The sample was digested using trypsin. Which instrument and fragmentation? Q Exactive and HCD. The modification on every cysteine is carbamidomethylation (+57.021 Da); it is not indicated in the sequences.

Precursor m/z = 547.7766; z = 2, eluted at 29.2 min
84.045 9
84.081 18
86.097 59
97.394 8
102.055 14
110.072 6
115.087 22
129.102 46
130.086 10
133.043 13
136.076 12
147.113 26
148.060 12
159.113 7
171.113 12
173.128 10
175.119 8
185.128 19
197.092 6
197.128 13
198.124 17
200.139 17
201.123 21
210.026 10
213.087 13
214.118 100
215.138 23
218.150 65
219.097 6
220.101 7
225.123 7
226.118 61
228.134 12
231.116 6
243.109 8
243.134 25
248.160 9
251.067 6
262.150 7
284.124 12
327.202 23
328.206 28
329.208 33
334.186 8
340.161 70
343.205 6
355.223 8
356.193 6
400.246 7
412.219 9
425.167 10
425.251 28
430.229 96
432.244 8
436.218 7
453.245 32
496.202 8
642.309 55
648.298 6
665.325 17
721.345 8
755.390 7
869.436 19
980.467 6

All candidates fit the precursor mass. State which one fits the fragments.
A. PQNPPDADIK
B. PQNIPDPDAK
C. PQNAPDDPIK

The answer is B.

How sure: high, 99%
Fragment matches: 147.11 -> y1, 218.15 -> y2, 430.23 -> y4, 642.31 -> y6, 755.39 -> y7, 869.44 -> y8, 226.12 -> b2, 340.16 -> b3, 453.25 -> b4, 665.33 -> b6, 129.10 -> y1-H2O, 130.09 -> y1-NH3, 200.14 -> y2-H2O, 201.12 -> y2-NH3, 412.22 -> y4-H2O, 980.47 -> y9-NH3, 436.22 -> b4-NH3, 648.30 -> b6-NH3, 198.12 -> a2, 425.25 -> a4, 213.09 -> internal-PD, 228.13 -> internal-NI, 243.11 -> internal-QN, 284.12 -> internal-PDA, 356.19 -> internal-QNI, 425.17 -> internal-PDPD, 496.20 -> internal-PDPDA, 84.05 -> imm(Q-NH3), 84.08 -> imm(K-NH3), 86.10 -> imm(L/I)